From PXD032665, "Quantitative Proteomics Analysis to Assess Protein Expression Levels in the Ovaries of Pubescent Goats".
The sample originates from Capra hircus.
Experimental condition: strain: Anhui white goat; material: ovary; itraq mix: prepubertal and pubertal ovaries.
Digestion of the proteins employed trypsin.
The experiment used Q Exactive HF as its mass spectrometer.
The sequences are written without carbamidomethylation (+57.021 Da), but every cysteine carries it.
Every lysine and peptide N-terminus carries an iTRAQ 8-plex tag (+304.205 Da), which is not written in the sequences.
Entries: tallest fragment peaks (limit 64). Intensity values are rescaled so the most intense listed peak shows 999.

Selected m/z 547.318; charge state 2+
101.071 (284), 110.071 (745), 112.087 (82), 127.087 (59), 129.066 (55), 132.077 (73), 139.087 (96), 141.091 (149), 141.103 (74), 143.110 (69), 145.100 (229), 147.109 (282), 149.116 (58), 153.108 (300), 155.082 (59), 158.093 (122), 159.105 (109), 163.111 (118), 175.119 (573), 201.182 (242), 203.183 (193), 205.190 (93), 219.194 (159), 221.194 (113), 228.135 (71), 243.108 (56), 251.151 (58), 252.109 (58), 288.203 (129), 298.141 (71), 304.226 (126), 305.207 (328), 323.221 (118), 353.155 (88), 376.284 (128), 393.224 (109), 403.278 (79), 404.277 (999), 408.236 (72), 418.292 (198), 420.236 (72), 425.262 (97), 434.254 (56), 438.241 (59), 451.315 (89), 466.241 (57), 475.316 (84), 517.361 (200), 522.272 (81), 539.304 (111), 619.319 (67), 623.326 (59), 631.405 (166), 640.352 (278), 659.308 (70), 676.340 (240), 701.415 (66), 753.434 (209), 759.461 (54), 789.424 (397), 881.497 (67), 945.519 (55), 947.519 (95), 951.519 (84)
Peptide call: LGPEAFR [secure]
Modified residues: only the fixed ones
Molecular formula: C43[13C]7H80N13[15N]O13
Monoisotopic mass: 1092.6234 Da
Bond coverage: 5 of 6
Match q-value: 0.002
Observed mass: 1092.621 Da
Order not fixed by the main ion series: A5-F6
Identified fragments:
101.071 284 unknown
110.071 745 unknown
112.087 82 Imm-R-NH3
127.087 59 unknown
129.066 55 unknown
132.077 73 unknown
139.087 96 unknown
141.091 149 unknown
141.103 74 unknown
143.110 69 unknown
145.100 229 unknown
147.109 282 unknown
149.116 58 unknown
153.108 300 unknown
155.082 59 unknown
158.093 122 y1-NH3
159.105 109 unknown
163.111 118 unknown
175.119 573 y1
201.182 242 unknown
203.183 193 unknown
205.190 93 unknown
219.194 159 unknown
221.194 113 unknown
228.135 71 unknown
243.108 56 unknown
251.151 58 unknown
252.109 58 unknown
288.203 129 unknown
298.141 71 unknown
304.226 126 unknown
305.207 328 unknown
323.221 118 unknown
353.155 88 unknown
376.284 128 unknown
393.224 109 y3
403.278 79 unknown
404.277 999 unknown
408.236 72 unknown
418.292 198 b1
420.236 72 unknown
425.262 97 unknown
434.254 56 unknown
438.241 59 unknown
451.315 89 unknown
466.241 57 unknown
475.316 84 b2
517.361 200 unknown
522.272 81 y4
539.304 111 unknown
619.319 67 y5
623.326 59 unknown
631.405 166 unknown
640.352 278 unknown
659.308 70 y6-NH3
676.340 240 y6
701.415 66 b4
753.434 209 unknown
759.461 54 unknown
789.424 397 unknown
881.497 67 unknown
945.519 55 unknown
947.519 95 unknown
951.519 84 unknown
Likely interfering peptide: VLNQQLTNHIR (3+, m/z 547.32): y2 288.203, y3 425.262, b2 517.361, y4 539.304, b3 631.405, y5 640.352, y6 753.434, b4 759.461, y7 881.497